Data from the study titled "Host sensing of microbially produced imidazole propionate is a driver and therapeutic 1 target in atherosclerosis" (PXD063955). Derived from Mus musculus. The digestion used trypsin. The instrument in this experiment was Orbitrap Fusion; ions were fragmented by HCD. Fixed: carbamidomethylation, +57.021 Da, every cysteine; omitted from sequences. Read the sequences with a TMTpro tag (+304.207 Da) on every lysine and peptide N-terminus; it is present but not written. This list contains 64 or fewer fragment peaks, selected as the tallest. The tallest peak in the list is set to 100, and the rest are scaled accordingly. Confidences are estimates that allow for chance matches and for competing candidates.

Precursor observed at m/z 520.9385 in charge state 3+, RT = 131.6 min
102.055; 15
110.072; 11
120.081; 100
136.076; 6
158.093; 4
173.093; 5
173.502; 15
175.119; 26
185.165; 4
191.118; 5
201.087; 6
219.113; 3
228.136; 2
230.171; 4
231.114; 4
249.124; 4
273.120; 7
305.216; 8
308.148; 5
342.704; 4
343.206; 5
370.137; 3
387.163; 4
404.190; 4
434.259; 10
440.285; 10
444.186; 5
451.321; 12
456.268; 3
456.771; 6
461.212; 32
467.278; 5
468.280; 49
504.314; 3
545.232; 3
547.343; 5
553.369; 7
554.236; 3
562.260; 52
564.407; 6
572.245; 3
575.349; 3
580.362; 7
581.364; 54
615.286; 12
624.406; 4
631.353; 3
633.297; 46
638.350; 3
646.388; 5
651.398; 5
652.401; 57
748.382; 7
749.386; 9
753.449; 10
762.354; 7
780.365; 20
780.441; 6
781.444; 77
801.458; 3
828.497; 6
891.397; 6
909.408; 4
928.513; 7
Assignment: YLAEFATGNDR
How sure: 0.99
Mods: only the fixed ones; Chemical formula: C63[13C]7H106N16[15N]2O22; Matched intensity: 80%; Backbone bonds with an ion: 9 of 10; Residues whose order the peaks leave open: N9-D10
Peak labels:
102.055 → immonium E
120.081 → immonium F
136.076 → immonium Y
158.093 → y1-NH3
173.093 → int. AT
175.119 → y1
191.118 → int. FA-CO
201.087 → int. AE
219.113 → int. FA
273.120 → y2-NH3
305.216 → tag ion
308.148 → y6-H2O 2+
387.163 → y3-NH3
404.190 → y3
440.285 → a1
444.186 → y4-NH3
461.212 → y4
468.280 → b1
545.232 → y5-NH3
553.369 → a2
562.260 → y5
581.364 → b2
615.286 → y6-H2O
624.406 → a3
633.297 → y6
652.401 → b3
753.449 → a4
762.354 → y7-H2O
780.365 → y7
781.444 → b4
891.397 → y8-H2O
909.408 → y8
928.513 → b5